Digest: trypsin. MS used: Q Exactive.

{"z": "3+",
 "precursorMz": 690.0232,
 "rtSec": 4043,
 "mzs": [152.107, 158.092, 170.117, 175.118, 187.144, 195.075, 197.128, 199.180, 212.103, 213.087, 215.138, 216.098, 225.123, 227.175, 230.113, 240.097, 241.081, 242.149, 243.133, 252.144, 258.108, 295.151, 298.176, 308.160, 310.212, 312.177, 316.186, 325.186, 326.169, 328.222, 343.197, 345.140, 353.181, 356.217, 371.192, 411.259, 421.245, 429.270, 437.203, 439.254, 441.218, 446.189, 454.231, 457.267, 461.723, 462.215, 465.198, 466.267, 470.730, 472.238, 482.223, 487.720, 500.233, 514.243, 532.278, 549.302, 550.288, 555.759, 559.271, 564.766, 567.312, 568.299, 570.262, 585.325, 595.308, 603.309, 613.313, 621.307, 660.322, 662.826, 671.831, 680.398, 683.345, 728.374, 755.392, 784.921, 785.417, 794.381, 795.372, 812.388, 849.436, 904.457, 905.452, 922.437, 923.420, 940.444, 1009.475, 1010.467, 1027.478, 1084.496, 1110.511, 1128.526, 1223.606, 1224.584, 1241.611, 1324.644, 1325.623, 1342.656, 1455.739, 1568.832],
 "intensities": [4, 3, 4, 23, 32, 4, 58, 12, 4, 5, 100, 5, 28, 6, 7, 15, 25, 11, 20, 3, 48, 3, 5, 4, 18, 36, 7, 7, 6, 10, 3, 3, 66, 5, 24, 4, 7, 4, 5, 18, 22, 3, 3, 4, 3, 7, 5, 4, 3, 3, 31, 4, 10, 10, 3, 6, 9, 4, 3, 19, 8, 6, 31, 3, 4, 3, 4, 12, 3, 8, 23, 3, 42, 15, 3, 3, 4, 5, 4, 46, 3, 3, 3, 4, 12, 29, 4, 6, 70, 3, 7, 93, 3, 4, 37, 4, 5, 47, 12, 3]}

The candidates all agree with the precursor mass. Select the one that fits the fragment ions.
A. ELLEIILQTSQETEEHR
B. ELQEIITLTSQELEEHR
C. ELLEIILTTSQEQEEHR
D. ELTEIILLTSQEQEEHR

Answer: B

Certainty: near certain, 99%
What each peak is: 158.092 -> y1-NH3, 175.118 -> y1, 199.180 -> internal II-CO, 215.138 -> a2, 216.098 -> internal SQ, 225.123 -> b2-H2O, 227.175 -> internal II, 230.113 -> internal QE-CO, 240.097 -> internal QE-H2O, 242.149 -> internal LQ, 243.133 -> b2, 258.108 -> internal QE, 295.151 -> y2-NH3, 298.176 -> internal TLT-H2O, 310.212 -> internal IIT-H2O, 312.177 -> y2, 316.186 -> internal TLT, 328.222 -> internal IIT, 343.197 -> a3, 345.140 -> internal SQE, 353.181 -> b3-H2O, 356.217 -> internal EII, 371.192 -> b3, 429.270 -> internal ITLT, 441.218 -> y3, 446.189 -> internal TSQE, 457.267 -> internal EIIT, 461.723 -> y7-H2O++, 462.215 -> y7-NH3++, 470.730 -> y7++, 472.238 -> a4, 482.223 -> b4-H2O, 500.233 -> b4, 514.243 -> y8++, 555.759 -> y9-H2O++, 564.766 -> y9++, 570.262 -> y4, 585.325 -> a5, 595.308 -> b5-H2O, 613.313 -> b5, 621.307 -> y10++, 662.826 -> y11-H2O++, 671.831 -> y11++, 683.345 -> y5, 728.374 -> y12++, 784.921 -> y13++, 785.417 -> y13++ isotope, 794.381 -> y6-H2O, 812.388 -> y6, 849.436 -> y14++, 904.457 -> y15-H2O++, 922.437 -> y7-H2O, 923.420 -> y7-NH3, 940.444 -> y7, 1009.475 -> y8-H2O, 1027.478 -> y8, 1110.511 -> y9-H2O, 1128.526 -> y9, 1223.606 -> y10-H2O, 1224.584 -> y10-NH3, 1241.611 -> y10, 1324.644 -> y11-H2O, 1325.623 -> y11-NH3, 1342.656 -> y11, 1455.739 -> y12, 1568.832 -> y13